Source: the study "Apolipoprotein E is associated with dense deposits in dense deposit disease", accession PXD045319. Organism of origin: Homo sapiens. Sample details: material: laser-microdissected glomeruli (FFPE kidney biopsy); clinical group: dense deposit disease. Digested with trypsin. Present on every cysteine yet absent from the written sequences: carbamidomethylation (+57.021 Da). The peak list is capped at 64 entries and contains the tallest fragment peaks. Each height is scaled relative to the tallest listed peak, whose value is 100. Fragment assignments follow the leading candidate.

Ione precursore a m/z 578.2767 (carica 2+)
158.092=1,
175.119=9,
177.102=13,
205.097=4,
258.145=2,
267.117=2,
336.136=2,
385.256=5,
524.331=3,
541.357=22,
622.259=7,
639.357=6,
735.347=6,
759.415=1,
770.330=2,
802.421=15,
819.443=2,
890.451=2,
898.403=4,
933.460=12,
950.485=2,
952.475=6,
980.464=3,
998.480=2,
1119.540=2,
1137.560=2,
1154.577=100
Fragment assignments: y1 at 175.119; y5 at 622.259; y6 at 735.347; y7 at 898.403; b3 at 258.145; y1-NH3 at 158.092
Peptide: SGLYLGTCER (0.90)
Molecular formula: C48H78N14O17S; Monoisotopic mass: 1154.5390 Da; Intensity explained: 13%; From protein: Basement membrane-specific heparan sulfate proteoglycan core protein (HSPG2, P98160); Order not shown by the fragments: S1-L3, G6-E9